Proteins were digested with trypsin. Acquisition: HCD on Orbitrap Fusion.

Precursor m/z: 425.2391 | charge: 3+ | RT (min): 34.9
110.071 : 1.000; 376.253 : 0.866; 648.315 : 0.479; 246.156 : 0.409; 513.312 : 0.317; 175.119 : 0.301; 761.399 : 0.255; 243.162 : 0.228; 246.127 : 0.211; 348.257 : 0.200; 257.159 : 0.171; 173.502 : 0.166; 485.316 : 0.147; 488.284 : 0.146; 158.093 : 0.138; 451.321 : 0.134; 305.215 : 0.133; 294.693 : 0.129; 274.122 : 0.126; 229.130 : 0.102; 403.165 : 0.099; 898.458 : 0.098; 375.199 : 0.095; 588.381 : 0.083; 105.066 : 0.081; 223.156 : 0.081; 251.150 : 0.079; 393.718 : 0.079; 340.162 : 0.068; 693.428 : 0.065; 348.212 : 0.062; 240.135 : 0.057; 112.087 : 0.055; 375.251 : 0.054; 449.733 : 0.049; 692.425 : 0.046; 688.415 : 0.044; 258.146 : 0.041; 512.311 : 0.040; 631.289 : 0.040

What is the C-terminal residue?
The residue is arginine (R).

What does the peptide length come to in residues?
Residues: 8.

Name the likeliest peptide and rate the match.
(+304.21)-AHLC(+57.02)LEAR, probability 99%

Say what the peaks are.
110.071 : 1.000 immonium H; 376.253 : 0.866 b1; 648.315 : 0.479 y5; 246.156 : 0.409 y2; 513.312 : 0.317 b2; 175.119 : 0.301 y1; 761.399 : 0.255 y6; 243.162 : 0.228 none; 246.127 : 0.211 internal LC(+57.02)-CO; 348.257 : 0.200 a1; 257.159 : 0.171 b2²⁺; 173.502 : 0.166 none; 485.316 : 0.147 a2; 488.284 : 0.146 y4; 158.093 : 0.138 y1-NH3; 451.321 : 0.134 none; 305.215 : 0.133 intact tag; 294.693 : 0.129 none; 274.122 : 0.126 internal LC(+57.02); 229.130 : 0.102 y2-NH3; 403.165 : 0.099 internal C(+57.02)LE; 898.458 : 0.098 y7; 375.199 : 0.095 y3; 588.381 : 0.083 none; 105.066 : 0.081 none; 223.156 : 0.081 internal HL-CO; 251.150 : 0.079 internal HL; 393.718 : 0.079 b4²⁺; 340.162 : 0.068 none; 693.428 : 0.065 none; 348.212 : 0.062 none; 240.135 : 0.057 none; 112.087 : 0.055 immonium R-NH3; 375.251 : 0.054 none; 449.733 : 0.049 y7²⁺; 692.425 : 0.046 none; 688.415 : 0.044 none; 258.146 : 0.041 none; 512.311 : 0.040 none; 631.289 : 0.040 y5-NH3

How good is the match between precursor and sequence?
From the calculated m/z, 425.2384, an error of +1.7 ppm follows.

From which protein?
Lysine-specific demethylase 5C (Kdm5c, P41230), residues 987 to 994.

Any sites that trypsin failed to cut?
The peptide contains none.